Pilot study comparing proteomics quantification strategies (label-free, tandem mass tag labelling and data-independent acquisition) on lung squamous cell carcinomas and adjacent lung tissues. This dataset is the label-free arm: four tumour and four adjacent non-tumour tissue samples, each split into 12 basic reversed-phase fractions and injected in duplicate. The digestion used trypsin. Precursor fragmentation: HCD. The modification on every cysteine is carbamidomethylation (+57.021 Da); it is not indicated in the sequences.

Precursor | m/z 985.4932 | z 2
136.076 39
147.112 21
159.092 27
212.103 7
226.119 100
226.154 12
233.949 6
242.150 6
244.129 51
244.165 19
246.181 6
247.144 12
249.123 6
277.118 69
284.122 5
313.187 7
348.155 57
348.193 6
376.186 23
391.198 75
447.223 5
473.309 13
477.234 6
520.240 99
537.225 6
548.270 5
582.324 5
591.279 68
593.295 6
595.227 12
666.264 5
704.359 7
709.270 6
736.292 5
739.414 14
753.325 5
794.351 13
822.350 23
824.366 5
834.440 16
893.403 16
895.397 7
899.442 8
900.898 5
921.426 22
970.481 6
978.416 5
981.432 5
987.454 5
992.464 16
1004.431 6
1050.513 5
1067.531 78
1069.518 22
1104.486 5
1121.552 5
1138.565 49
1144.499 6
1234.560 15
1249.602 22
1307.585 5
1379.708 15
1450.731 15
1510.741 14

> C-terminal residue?
The residue is lysine (K).

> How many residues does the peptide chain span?
It has 17 residues.

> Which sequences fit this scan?
[+43.0058]-TVFEALQAPACHENLVK
Reliability: almost certain
Competing matches: -

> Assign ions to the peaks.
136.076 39 unknown
147.112 21 y1
159.092 27 unknown
212.103 7 unknown
226.119 100 b2-H2O
226.154 12 unknown
233.949 6 unknown
242.150 6 int(LQ)
244.129 51 b2
244.165 19 unknown
246.181 6 y2
247.144 12 int(VF)
249.123 6 int(FE-CO)
277.118 69 int(FE)
284.122 5 unknown
313.187 7 int(ALQ)
348.155 57 int(FEA)
348.193 6 unknown
376.186 23 int(VFE)
391.198 75 b3
447.223 5 int(VFEA)
473.309 13 y4
477.234 6 y8-NH3++
520.240 99 b4
537.225 6 unknown
548.270 5 unknown
582.324 5 unknown
591.279 68 b5
593.295 6 unknown
595.227 12 int(PACHE)
666.264 5 unknown
704.359 7 b6
709.270 6 int(PACHEN)
736.292 5 unknown
739.414 14 y6
753.325 5 unknown
794.351 13 unknown
822.350 23 unknown
824.366 5 unknown
834.440 16 unknown
893.403 16 unknown
895.397 7 unknown
899.442 8 y7
900.898 5 unknown
921.426 22 unknown
970.481 6 y8
978.416 5 unknown
981.432 5 unknown
987.454 5 unknown
992.464 16 unknown
1004.431 6 unknown
1050.513 5 y9-NH3
1067.531 78 y9
1069.518 22 unknown
1104.486 5 unknown
1121.552 5 y10-NH3
1138.565 49 y10
1144.499 6 unknown
1234.560 15 unknown
1249.602 22 y11-NH3
1307.585 5 unknown
1379.708 15 y12
1450.731 15 y13
1510.741 14 unknown

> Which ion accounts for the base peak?
The annotation at m/z 226.119 is b2-H2O, which stands for the first 2 residues (TV), charge 1+ after loss of water.